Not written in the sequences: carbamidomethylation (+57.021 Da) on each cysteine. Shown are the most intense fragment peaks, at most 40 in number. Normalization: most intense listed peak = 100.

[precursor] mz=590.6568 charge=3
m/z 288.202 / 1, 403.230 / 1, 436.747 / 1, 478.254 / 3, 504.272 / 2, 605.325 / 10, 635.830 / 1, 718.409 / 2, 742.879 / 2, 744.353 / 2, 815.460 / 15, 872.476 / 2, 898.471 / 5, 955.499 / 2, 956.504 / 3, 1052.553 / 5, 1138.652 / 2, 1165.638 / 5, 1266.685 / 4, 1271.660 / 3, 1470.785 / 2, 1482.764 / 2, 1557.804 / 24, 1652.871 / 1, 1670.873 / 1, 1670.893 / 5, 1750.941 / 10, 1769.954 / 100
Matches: {"VLSK[Lactyl]HNFGPITTDIR": "probable"}
Mods: lactylation on K4 | Elemental formula: C79H128N22O24 | Error: +0.8 ppm | Source protein: Mitochondrial peptide methionine sulfoxide reductase (Msra, Q9D6Y7) | Residues: 180-194 | Observed mass: 1768.949 Da | Stretches of unproven order: H5-F7, I14-R15
Identified fragments: {"y2": 288.202, "y3": 403.230, "y4": 504.272, "y5": 605.325, "y6": 718.409, "y7": 815.460, "y8": 872.476, "y8++": 436.747, "y11++": 635.830, "y12": 1470.785, "y13": 1557.804, "y14": 1670.893, "b7": 898.471, "b8": 955.499, "b8++": 478.254, "b9": 1052.553, "b10": 1165.638, "b11": 1266.685, "b13": 1482.764, "y14-H2O": 1652.871, "precursor": 1769.954}

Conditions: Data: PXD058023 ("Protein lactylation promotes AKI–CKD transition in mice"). Sampled organism(s): Mus musculus. Experimental condition: material: kidney. Proteolysis was carried out with trypsin. Which instrument? timsTOF Pro. Fragment peaks have been charge-reduced to 1+ wherever their charge could be determined.